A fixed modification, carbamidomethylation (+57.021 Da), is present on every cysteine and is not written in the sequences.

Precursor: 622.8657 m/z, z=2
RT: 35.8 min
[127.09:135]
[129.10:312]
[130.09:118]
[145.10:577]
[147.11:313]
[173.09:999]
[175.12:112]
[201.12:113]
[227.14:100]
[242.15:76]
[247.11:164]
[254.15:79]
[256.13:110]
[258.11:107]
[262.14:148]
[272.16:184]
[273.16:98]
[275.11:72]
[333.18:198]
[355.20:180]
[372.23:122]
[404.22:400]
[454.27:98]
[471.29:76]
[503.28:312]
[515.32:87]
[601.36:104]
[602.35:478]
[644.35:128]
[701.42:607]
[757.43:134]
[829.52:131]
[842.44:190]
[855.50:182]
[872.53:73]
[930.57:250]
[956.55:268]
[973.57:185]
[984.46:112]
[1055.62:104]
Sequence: TAVTK(carb)VVVAADK (prob. 95%)
Modifications: carbamylation on K5; Error: +2.6 ppm; Bond coverage: 10 of 11; Source protein: Titin (TTN, Q8WZ42); Position in protein: 474-485; Protein's organism: Homo sapiens; Precursor neutral mass: 1243.717 Da
Assigned peaks: 129.10 -> y1-H2O; 130.09 -> y1-NH3; 145.10 -> a2; 147.11 -> y1; 173.09 -> b2; 201.12 -> VT internal; 242.15 -> VAA internal; 254.15 -> b3-H2O; 258.11 -> AAD internal; 262.14 -> y2; 272.16 -> b3; 273.16 -> TK(carb) internal; 333.18 -> y3; 355.20 -> b4-H2O; 372.23 -> VTK(carb) internal; 404.22 -> y4; 471.29 -> VTK(carb)V internal; 503.28 -> y5; 602.35 -> y6; 701.42 -> y7; 855.50 -> y8-NH3; 872.53 -> y8; 956.55 -> y9-NH3; 973.57 -> y9; 1055.62 -> y10-NH3

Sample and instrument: The sample under study is from Homo sapiens. The digesting enzyme was trypsin. Fragmentation = HCD.